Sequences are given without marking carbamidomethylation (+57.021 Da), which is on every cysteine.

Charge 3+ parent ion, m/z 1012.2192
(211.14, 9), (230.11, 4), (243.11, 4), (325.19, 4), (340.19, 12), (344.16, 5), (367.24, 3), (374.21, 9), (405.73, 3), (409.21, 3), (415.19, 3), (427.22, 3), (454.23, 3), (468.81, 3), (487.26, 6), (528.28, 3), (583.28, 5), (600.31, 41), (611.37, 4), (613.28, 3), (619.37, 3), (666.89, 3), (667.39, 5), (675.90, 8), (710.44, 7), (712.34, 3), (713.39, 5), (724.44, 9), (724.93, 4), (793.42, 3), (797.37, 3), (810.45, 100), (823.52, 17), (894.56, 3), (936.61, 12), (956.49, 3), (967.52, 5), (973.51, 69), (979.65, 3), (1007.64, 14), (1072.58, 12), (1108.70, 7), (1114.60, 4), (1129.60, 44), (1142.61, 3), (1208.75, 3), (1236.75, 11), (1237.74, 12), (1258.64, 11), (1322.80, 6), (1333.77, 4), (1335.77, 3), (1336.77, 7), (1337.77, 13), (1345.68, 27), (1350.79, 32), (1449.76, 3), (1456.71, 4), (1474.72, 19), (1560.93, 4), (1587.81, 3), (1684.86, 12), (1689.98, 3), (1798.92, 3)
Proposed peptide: LPRPFLVLATQNPIESEGVYPLPEAQR [confident]
Mods: none | Theoretical neutral mass: 3033.6288 Da | Error: +2.3 ppm | Matched intensity: 88% | Bond coverage: 20 of 26 | Taxon: Frankia alni | Neutral mass: 3033.636 Da | Order not fixed by the main ion series: L1-P2, P4-F5, L6-V7, P23-E24, A25-R27
Assignments: b2 = 211.14, int(TQ) = 230.11, int(QN) = 243.11, int(NPI) = 325.19, int(PIE) = 340.19, int(TQN) = 344.16, b3 = 367.24, y3 = 374.21, y7 2+ = 405.73, int(ATQN) = 415.19, int(PIES) = 427.22, int(NPIE) = 454.23, b8 2+ = 468.81, y8 2+ = 487.26, y9-NH3 2+ = 528.28, y5-NH3 = 583.28, y5 = 600.31, b5 = 611.37, int(PIESEG) = 613.28, b12-H2O 2+ = 666.89, b12-NH3 2+ = 667.39, b12 2+ = 675.90, int(PRPFLV) = 710.44, y6 = 713.39, y7-NH3 = 793.42, y7 = 810.45, b7 = 823.52, b8 = 936.61, y8-NH3 = 956.49, y8 = 973.51, a9 = 979.65, b9 = 1007.64, y9 = 1072.58, b10 = 1108.70, y10 = 1129.60, a11 = 1208.75, b11 = 1236.75, y11 = 1258.64, a12 = 1322.80, b12-NH3 = 1333.77, y12 = 1345.68, b12 = 1350.79, y13-H2O = 1456.71, y13 = 1474.72, b14 = 1560.93, y14 = 1587.81, y15 = 1684.86, b15 = 1689.98, y16 = 1798.92

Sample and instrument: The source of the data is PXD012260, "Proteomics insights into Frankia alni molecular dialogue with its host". The material is from Frankia alni ACN14a. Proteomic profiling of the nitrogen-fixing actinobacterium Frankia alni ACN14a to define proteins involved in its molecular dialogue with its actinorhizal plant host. Experimental condition: strain: ACN14a. The proteins underwent trypsin digestion. The spectra were recorded on Q Exactive.